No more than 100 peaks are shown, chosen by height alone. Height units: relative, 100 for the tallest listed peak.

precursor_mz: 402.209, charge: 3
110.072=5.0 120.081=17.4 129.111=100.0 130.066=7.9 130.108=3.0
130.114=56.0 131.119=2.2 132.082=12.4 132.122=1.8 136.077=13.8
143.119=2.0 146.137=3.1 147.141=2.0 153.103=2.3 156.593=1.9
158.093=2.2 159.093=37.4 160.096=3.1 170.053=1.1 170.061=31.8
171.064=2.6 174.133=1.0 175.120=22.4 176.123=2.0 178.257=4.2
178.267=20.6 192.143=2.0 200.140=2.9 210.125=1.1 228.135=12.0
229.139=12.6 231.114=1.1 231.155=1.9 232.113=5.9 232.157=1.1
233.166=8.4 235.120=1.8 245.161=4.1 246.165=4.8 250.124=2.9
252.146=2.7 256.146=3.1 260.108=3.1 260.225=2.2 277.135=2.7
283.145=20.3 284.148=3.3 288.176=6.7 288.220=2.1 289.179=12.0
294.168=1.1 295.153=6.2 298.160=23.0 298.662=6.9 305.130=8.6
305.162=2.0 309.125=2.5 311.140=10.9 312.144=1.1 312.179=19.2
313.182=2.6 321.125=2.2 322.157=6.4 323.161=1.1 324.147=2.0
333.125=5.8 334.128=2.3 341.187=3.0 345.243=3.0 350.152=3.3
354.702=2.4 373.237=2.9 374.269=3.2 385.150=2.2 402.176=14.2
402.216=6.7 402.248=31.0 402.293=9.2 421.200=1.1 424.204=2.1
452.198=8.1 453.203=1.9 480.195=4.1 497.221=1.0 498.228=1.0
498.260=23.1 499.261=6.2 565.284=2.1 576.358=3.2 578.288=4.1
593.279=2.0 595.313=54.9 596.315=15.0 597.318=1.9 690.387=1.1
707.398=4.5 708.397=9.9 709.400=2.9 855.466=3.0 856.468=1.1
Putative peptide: WYFLPWHR (prob. 99%)
Share of listed intensity explained: 41%
Cleavages seen: 6 of 7
Source protein: Monophenol monooxygenase protein (RHE_PD00076, Q8KIL0)
Position in protein: 200-207
Protein's organism: Rhizobium etli
Precursor neutral mass: 1203.605 Da
Termini: one end was not made by the enzyme
Order not shown by the fragments: W1-Y2
Peak annotations: y4 (595.31) | imm W (159.09) | y3 (498.26) | y4++ (298.16) | y1 (175.12) | YF-CO internal (283.15) | y2 (312.18) | imm F (120.08) | y4 iso1 (596.32) | imm Y (136.08) | YF internal (311.14) | y5 (708.40) | y4++ iso1 (298.66) | a2 (322.16) | y2-NH3 (295.15) | y3 iso1 (499.26) | imm H (110.07) | y4-NH3 (578.29) | b2 (350.15) | YF-CO internal iso1 (284.15) | imm W iso1 (160.10) | y6 (855.47) | y5 iso1 (709.40) | y2 iso1 (313.18) | y5++ (354.70) | y1-NH3 (158.09) | y1 iso1 (176.12) | WH internal (324.15) | y4 iso2 (597.32) | y2++ (156.59) | a2 iso1 (323.16) | PWH internal (421.20) | y2-H2O (294.17) | y6 iso1 (856.47) | YF internal iso1 (312.14) | b3 (497.22)

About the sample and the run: This sample is of Rhizobium etli CFN 42 origin. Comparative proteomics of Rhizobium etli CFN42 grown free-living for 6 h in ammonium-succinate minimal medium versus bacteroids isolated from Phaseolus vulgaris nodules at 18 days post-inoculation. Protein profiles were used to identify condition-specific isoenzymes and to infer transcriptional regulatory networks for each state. Enzyme: trypsin. Instrument = LTQ; fragmentation = HCD.